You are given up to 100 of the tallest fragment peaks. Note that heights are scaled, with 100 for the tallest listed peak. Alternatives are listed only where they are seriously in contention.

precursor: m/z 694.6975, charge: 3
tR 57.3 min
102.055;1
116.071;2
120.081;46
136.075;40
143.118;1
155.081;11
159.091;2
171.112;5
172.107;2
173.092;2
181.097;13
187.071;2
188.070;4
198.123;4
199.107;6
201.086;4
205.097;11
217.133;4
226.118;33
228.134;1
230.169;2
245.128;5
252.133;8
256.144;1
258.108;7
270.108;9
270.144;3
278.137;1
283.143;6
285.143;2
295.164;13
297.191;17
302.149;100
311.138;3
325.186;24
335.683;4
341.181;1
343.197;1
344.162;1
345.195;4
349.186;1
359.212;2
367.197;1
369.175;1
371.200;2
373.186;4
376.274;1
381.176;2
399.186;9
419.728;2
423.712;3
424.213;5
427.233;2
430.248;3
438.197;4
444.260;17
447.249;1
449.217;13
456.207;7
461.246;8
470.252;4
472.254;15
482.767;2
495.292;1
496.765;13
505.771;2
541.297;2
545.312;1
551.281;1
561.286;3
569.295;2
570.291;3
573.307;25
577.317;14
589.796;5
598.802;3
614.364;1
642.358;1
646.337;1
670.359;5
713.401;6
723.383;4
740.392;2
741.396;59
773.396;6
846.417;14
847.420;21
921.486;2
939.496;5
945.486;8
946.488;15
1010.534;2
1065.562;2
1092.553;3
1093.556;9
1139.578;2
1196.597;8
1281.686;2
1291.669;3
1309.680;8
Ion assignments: y1 205.097; y2 302.149; y3 449.217; y7 773.396; b1 345.195; b2 444.260; b3 573.307; b4 670.359; b5 741.396; b7 939.496; b8 1010.534; b9 1139.578; b10 1196.597; b11 1309.680; b5-H2O 723.383; b7-H2O 921.486; b11-H2O 1291.669; a3 545.312; a5 713.401; a11 1281.686; int. GL-CO 143.118; int. PG 155.081; int. GL 171.112; int. TA 173.092; int. PT-H2O 181.097; int. EG 187.071; int. PT 199.107; int. AE 201.086; int. FP-CO 217.133; int. PGA 226.118; int. GAV 228.134; int. FP 245.128; int. APT-H2O 252.133; int. AEG 258.108; int. APT 270.144; int. GLPG 325.186; int. APTA 341.181; int. PAPT 367.197; int. PTAE 399.186; int. PTAEG 456.207; int. PGAVF 472.254; int. PTAEGL 569.295; E immonium 102.055; F immonium 120.081; W immonium 159.091; intact tag 230.169
ID: [+229.1629]-DVEPAPTAEGLPGAVFPW
Assignment confidence: 0.99
Other possibilities: nothing close
Modifications: a TMT 6/10/11-plex tag on the N-terminus
Explained intensity: 64%
Bonds covered: 13 of 17
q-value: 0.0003
Termini: one end was not made by the enzyme
Residues whose order the peaks leave open: P6-T7, P12-V15

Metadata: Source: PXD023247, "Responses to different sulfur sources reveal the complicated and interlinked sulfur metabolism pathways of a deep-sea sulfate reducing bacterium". Sample: Oceanidesulfovibrio marinus. The sample: run type: fraction series; strain: CS1; material: cells. Digest: trypsin. Fragmentation: HCD; instrument: Q Exactive Plus.